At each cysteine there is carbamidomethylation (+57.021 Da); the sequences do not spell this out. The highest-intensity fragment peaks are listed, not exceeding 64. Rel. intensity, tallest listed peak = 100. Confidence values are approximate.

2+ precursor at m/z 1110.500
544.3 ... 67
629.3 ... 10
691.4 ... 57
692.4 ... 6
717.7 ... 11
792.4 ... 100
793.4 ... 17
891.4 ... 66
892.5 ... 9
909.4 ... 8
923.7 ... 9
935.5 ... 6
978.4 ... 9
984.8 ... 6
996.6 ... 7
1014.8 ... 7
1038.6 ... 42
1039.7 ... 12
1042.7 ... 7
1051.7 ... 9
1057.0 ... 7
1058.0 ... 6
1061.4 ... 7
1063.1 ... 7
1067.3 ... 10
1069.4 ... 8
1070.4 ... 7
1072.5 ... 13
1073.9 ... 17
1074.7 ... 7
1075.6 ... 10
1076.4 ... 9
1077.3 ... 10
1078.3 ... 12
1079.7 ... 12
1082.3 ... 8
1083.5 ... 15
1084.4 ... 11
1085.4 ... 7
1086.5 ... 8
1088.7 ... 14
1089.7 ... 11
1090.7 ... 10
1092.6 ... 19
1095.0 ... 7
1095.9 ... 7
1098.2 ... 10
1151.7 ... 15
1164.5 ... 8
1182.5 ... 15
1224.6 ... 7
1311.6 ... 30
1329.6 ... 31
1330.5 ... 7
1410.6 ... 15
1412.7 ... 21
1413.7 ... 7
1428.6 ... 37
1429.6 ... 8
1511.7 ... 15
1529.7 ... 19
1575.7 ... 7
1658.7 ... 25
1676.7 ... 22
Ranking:
* VEDEGN[Deamidated]YTCLFVTFPQGSR, strong, 95%
Modifications: deamidation on N6 | Chemical formula: C97H142N24O34S | Explained intensity: 68% | Bond coverage: 11 of 18 | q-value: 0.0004 | From protein: Poliovirus receptor (PVR, P15151) | Position in protein: 115-133 | Order taken from the database: D3-N6, P15-R19
Peak assignments:
792.4: y7
544.3: y5
891.4: y8
691.4: y6
1038.6: y9
1428.6: b12
1329.6: b11
1311.6: y11
1658.7: b14-H2O
1676.7: b14
1412.7: y12
1529.7: b13
793.4: y7 13C
1151.7: y10
1410.6: b12-H2O
1182.5: b10
1511.7: b13-H2O
1039.7: y9 13C
892.5: y8 13C
1069.4: b9
1164.5: b10-H2O
909.4: b8
1429.6: b12 13C
1413.7: y12 13C
1575.7: y13
1330.5: b11 13C
1061.4: y18^2+
996.6: y17^2+
1070.4: b9 13C
692.4: y6 13C

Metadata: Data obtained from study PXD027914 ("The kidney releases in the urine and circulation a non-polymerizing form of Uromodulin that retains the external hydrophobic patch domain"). Taxonomy: Homo sapiens. Sample conditions: method: Orbitrap Fusion Lumos, trypsin digest, CID. Digestion was done with trypsin. Fragmentation used: CID. Fragment masses are of low resolution, good to about 0.5 m/z.